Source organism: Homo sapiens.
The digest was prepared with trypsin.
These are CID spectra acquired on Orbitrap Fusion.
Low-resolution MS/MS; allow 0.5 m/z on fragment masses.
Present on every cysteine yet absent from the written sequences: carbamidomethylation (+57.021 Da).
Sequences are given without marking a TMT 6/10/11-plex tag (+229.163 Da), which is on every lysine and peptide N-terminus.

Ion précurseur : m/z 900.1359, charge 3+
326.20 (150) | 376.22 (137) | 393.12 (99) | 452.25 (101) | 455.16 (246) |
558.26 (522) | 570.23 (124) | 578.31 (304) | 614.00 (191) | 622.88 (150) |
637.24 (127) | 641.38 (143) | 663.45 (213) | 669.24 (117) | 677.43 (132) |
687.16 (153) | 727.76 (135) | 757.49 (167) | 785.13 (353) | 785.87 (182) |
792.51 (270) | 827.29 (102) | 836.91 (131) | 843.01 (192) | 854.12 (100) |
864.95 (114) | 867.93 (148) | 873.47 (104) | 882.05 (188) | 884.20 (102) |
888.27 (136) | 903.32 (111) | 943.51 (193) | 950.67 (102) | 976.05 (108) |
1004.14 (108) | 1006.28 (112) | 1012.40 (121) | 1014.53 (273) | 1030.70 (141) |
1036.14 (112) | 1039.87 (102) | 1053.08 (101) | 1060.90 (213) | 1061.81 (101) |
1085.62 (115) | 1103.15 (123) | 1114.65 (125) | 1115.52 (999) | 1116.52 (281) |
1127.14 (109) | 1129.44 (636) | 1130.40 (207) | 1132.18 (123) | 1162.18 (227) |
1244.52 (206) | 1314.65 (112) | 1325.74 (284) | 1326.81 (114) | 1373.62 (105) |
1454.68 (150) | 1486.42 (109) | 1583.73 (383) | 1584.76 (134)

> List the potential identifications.
VVTVEWADPVEEPDPEVMAK (0.99)

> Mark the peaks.
376.22 [y1], 452.25 [y6(2+)], 558.26 [y8(2+)], 578.31 [y3], 622.88 [y9(2+)], 663.45 [b10(2+)], 677.43 [y4], 687.16 [y10(2+)], 727.76 [b11(2+) or y11-H2O(2+)], 757.49 [b5], 785.13 [y12(2+)], 792.51 [b12(2+)], 843.01 [y13(2+)], 903.32 [y6], 943.51 [b6], 1014.53 [b7], 1036.14 [y16(2+)], 1060.90 [b17(2+)], 1085.62 [y17(2+)], 1115.52 [y8], 1116.52 [y8 iso1], 1129.44 [b8], 1130.40 [b8 iso1], 1162.18 [b19(2+)], 1244.52 [y9], 1325.74 [b10], 1326.81 [b10 iso1], 1373.62 [y10], 1454.68 [b11], 1583.73 [b12], 1584.76 [b12 iso1]